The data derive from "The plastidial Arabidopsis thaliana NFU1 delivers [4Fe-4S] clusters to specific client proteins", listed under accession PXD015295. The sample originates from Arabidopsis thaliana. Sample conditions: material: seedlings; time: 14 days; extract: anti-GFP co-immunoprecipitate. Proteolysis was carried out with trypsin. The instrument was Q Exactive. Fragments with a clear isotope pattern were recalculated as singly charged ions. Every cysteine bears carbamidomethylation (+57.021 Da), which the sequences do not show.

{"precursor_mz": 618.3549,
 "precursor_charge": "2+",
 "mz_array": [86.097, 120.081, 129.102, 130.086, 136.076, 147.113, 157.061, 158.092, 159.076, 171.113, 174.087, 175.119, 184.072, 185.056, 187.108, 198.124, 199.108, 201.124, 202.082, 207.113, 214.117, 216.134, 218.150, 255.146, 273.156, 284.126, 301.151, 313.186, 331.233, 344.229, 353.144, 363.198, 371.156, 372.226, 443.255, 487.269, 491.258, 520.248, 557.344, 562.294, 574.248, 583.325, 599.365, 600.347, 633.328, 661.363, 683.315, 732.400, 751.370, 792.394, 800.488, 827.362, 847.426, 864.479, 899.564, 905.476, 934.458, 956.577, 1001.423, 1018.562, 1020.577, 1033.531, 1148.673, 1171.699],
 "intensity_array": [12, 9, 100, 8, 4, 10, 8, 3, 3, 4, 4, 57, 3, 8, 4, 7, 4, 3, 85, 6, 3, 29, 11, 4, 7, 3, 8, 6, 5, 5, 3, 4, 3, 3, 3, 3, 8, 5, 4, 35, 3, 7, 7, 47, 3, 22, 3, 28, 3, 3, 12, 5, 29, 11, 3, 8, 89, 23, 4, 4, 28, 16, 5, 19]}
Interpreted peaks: L/I immonium = 86.10, y1-H2O = 129.10, y1-NH3 = 130.09, y1 = 147.11, b2-H2O = 198.12, b2-NH3 = 199.11, y2-NH3 = 201.12, b2 = 216.13, y2 = 218.15, b3-H2O = 255.15, b3 = 273.16, y3 = 331.23, a4 = 344.23, b4 = 372.23, b8 = 792.39, y8-CH4SO = 800.49, y8 = 864.48, b9 = 905.48, y10-CH4SO = 956.58, b10 = 1018.56, y10 = 1020.58, y11 = 1148.67
Best match: SKGVTM(+15.99)TALLAK (99%)
Mods: oxidation on M6 | Formula: C53H98N14O17S | Theoretical neutral mass: 1234.6955 Da | Share of listed intensity explained: 35% | Bond coverage: 8 of 11 | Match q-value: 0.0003 | Residues the ladder does not order: T5-A8